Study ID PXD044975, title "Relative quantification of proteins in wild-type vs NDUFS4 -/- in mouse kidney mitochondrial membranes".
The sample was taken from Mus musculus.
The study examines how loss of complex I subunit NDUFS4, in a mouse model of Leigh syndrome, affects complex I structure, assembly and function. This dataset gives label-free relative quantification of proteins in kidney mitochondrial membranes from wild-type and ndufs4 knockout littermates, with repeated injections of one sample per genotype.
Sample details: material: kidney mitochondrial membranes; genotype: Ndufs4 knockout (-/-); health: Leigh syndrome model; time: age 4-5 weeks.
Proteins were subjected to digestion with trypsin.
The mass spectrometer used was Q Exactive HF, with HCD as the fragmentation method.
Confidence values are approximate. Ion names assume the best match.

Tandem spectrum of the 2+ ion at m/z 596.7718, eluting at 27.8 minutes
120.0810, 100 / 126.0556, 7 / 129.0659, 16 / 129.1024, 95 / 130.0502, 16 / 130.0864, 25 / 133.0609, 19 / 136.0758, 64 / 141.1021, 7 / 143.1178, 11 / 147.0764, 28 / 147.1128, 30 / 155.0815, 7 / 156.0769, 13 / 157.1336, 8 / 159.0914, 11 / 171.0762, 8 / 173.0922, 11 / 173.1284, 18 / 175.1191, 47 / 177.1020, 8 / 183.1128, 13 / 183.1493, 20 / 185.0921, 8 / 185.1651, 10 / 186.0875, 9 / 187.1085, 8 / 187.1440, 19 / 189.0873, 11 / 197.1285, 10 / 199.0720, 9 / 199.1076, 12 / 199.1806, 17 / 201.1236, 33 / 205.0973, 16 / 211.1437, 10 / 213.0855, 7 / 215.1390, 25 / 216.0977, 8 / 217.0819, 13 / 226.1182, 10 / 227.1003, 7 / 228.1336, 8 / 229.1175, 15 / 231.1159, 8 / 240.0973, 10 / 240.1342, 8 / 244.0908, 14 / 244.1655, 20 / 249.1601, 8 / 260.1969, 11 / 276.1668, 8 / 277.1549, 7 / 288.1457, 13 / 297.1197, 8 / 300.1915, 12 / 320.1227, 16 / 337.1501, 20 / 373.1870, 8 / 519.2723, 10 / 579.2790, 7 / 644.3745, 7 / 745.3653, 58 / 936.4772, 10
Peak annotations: 175.1191: y1 +R, 519.2723: y4 +NMV, 745.3653: y6 +PE, 373.1870: y6++, 205.0973: b2 +FG, 320.1227: b3 +D, 177.1020: a2, 120.0810: immonium F
Call: FGDQPENMVR, 95%
Modified residues: none
Share of listed intensity explained: 24%
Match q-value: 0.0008
Protein's organism: Mus musculus
Neutral mass: 1191.529 Da
Cleavage: one end was not made by the enzyme
Order not fixed by the main ion series: F1-G2, P5-E6, N7-V9